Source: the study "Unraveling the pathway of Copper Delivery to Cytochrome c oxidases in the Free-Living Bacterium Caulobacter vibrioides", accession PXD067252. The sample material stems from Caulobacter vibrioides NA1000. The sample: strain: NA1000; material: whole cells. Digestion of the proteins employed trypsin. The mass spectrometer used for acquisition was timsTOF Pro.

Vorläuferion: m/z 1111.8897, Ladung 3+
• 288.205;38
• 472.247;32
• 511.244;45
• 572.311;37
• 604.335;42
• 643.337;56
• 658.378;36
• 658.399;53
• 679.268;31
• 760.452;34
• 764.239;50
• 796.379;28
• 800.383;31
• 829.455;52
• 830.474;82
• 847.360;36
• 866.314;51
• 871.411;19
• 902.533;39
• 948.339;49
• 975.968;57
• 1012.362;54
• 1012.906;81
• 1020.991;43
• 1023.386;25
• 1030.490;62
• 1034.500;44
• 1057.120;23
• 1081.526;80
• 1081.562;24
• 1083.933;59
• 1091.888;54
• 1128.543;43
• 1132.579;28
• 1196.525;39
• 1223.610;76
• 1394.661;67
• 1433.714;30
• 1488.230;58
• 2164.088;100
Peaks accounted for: y7 830.47, y23-17^2 1223.61, y2 288.21, y5 658.38, b5 472.25, b9 800.38, b12 1081.56, b10 871.41
Putative peptide: VGSVEVGGDAPISVQSM[+15.9949]TNTLTSDAAATLEQIR
ID confidence: 60%
Alternatives: none